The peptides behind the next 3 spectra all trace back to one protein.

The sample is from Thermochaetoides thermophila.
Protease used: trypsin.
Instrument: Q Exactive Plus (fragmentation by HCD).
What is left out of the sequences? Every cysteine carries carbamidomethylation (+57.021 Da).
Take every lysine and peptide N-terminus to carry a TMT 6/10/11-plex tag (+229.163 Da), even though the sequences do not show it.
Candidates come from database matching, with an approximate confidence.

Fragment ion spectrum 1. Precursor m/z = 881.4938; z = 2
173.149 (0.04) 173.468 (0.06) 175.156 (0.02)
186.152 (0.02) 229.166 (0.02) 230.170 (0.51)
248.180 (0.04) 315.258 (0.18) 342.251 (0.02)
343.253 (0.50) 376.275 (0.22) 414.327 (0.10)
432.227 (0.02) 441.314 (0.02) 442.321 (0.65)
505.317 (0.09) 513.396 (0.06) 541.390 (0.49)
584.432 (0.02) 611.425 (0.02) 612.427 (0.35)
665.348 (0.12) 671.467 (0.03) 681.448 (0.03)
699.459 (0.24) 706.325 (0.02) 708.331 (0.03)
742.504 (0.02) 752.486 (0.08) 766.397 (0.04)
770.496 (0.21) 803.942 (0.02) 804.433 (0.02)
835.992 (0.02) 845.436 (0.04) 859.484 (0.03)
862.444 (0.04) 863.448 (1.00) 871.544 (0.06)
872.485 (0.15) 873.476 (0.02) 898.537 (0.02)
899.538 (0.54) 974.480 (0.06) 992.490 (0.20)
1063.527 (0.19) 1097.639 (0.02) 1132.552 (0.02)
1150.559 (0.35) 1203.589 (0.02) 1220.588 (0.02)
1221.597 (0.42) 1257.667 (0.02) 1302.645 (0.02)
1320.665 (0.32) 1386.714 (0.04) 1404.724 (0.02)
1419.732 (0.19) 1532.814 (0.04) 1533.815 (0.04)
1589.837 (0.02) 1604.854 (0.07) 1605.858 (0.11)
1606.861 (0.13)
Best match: LVVASAEPTCQ[Deamidated]K (confidence 99%)
Labelled peaks:
* 230.170 = intact tag
* 315.258 = a1
* 343.253 = b1
* 376.275 = y1
* 414.327 = a2
* 442.321 = b2
* 505.317 = y2
* 513.396 = a3
* 541.390 = b3
* 584.432 = a4
* 612.427 = b4
* 665.348 = y3
* 671.467 = a5
* 681.448 = b5-H2O
* 699.459 = b5
* 742.504 = a6
* 752.486 = b6-H2O
* 766.397 = y4
* 770.496 = b6
* 845.436 = y5-H2O
* 863.448 = y5
* 871.544 = a7
* 872.485 = p-H2O++
* 899.538 = b7
* 974.480 = y6-H2O
* 992.490 = y6
* 1063.527 = y7
* 1097.639 = b9
* 1132.552 = y8-H2O
* 1150.559 = y8
* 1203.589 = y9-H2O
* 1221.597 = y9
* 1257.667 = b10
* 1302.645 = y10-H2O
* 1320.665 = y10
* 1386.714 = b11
* 1419.732 = y11

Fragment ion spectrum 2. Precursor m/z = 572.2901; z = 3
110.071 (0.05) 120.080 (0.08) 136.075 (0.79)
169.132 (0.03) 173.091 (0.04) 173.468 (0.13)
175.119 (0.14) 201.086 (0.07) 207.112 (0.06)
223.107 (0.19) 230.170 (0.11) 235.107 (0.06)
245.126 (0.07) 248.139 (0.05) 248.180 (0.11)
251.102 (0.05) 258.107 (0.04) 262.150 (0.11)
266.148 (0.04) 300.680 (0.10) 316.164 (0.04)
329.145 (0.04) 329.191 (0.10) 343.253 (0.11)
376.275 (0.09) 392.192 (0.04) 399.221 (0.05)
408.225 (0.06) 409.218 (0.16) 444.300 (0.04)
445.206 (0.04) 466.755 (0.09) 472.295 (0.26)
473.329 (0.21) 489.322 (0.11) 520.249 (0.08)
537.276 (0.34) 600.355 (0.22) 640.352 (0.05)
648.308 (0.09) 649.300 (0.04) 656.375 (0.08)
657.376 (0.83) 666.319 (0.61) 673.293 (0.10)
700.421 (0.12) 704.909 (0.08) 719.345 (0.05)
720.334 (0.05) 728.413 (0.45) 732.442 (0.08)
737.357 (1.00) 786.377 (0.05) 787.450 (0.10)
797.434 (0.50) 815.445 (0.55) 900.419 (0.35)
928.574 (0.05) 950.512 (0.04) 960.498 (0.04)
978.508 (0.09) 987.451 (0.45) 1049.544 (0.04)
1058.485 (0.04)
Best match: LQ[Deamidated]QGASYAEQFSR (confidence 98%)
Labelled peaks:
* 120.080 = immonium F
* 136.075 = immonium Y
* 173.091 = internal AE-CO
* 175.119 = y1
* 201.086 = internal AE
* 207.112 = internal YA-CO
* 223.107 = internal SY-CO
* 230.170 = intact tag
* 235.107 = internal YA
* 245.126 = y2-NH3
* 251.102 = internal SY
* 258.107 = internal Q[Deamidated]Q
* 262.150 = y2
* 329.145 = internal AEQ
* 343.253 = b1
* 392.192 = y3-NH3
* 409.218 = y3
* 444.300 = a2
* 472.295 = b2
* 520.249 = y4-NH3
* 537.276 = y4
* 600.355 = b3
* 640.352 = b4-NH3
* 648.308 = y5-H2O
* 657.376 = b4
* 666.319 = y5
* 700.421 = a5
* 719.345 = y6-H2O
* 720.334 = y6-NH3
* 728.413 = b5
* 737.357 = y6
* 787.450 = a6
* 797.434 = b6-H2O
* 815.445 = b6
* 900.419 = y7
* 950.512 = a7
* 960.498 = b7-H2O
* 978.508 = b7
* 987.451 = y8
* 1049.544 = b8
* 1058.485 = y9

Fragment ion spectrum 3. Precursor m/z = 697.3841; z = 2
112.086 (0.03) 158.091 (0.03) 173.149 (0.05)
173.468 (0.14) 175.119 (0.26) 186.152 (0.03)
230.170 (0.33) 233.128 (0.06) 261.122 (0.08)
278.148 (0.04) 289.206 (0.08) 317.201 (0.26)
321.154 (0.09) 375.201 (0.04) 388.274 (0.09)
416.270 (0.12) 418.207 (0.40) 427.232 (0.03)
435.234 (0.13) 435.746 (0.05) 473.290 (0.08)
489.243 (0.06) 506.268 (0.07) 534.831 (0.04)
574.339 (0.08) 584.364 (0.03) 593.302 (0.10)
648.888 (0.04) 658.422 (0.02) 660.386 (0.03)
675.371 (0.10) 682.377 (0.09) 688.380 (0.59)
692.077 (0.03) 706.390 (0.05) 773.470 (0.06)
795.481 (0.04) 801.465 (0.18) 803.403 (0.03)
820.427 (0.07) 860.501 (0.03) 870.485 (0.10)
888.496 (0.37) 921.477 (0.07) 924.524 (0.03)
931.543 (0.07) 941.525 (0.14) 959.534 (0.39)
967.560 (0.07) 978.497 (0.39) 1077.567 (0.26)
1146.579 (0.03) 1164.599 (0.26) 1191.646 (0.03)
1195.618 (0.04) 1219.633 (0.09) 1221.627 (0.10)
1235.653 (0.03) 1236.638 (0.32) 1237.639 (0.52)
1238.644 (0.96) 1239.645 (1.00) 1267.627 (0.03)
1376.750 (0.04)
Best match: SVGTNISAPYR (confidence 99%)
Labelled peaks:
* 112.086 = immonium R-NH3
* 158.091 = y1-NH3
* 175.119 = y1
* 230.170 = intact tag
* 233.128 = internal PY-CO
* 261.122 = internal PY
* 289.206 = a1
* 317.201 = b1
* 321.154 = y2-NH3
* 388.274 = a2
* 416.270 = b2
* 418.207 = y3-NH3
* 435.234 = y3
* 473.290 = b3
* 489.243 = y4-NH3
* 506.268 = y4
* 574.339 = b4
* 593.302 = y5
* 660.386 = a5
* 688.380 = b5
* 706.390 = y6
* 773.470 = a6
* 801.465 = b6
* 803.403 = y7-NH3
* 820.427 = y7
* 860.501 = a7
* 870.485 = b7-H2O
* 888.496 = b7
* 921.477 = y8
* 931.543 = a8
* 941.525 = b8-H2O
* 959.534 = b8
* 978.497 = y9
* 1077.567 = y10

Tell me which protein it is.
Bys1 family protein (CTHT_0027570, G0S763, Chaetomium thermophilum).

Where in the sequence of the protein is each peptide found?
SVGTNISAPYR (37-47), LQQGASYAEQFSR (48-60), LVVASAEPTCQK (114-125).

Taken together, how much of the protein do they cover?
36 of 155 residues (23%).